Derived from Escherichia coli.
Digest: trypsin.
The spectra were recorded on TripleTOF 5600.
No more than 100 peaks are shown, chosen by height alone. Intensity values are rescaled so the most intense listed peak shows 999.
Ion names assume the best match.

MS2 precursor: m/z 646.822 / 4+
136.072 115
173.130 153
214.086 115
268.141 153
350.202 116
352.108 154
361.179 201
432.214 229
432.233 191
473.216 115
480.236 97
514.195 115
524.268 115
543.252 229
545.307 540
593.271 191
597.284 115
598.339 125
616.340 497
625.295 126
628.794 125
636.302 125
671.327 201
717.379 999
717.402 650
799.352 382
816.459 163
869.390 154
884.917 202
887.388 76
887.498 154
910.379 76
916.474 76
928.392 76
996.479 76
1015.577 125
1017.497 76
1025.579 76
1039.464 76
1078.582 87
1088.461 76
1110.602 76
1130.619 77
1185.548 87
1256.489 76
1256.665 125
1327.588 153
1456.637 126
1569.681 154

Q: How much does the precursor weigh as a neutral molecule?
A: Neutral mass: 2583.259 Da; formula: (m/z − 1.00728) × 4.

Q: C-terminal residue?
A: R (arginine).

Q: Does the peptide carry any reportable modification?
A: The answer is no.

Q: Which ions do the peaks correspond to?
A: y7 = 717.379 | y5 = 545.307 | y6 = 616.340 | y4 = 432.214 | b4 = 543.252 | b15^2 = 884.917 | y3 = 361.179 | b9^2 = 593.271 | y8 = 816.459 | y9 = 887.498 | b2-H2O = 268.141 | b11 = 1327.588 | b12 = 1456.637 | y6-H2O = 598.339 | b8-NH3 = 1039.464

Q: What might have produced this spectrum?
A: ERQEQQEQEAAELQAVTAIAEGR
How sure: secure

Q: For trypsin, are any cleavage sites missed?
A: 1: after R2.

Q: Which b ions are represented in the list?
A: b4, b9, b11, b12 and b15.

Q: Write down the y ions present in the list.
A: y3, y4, y5, y6, y7, y8 and y9.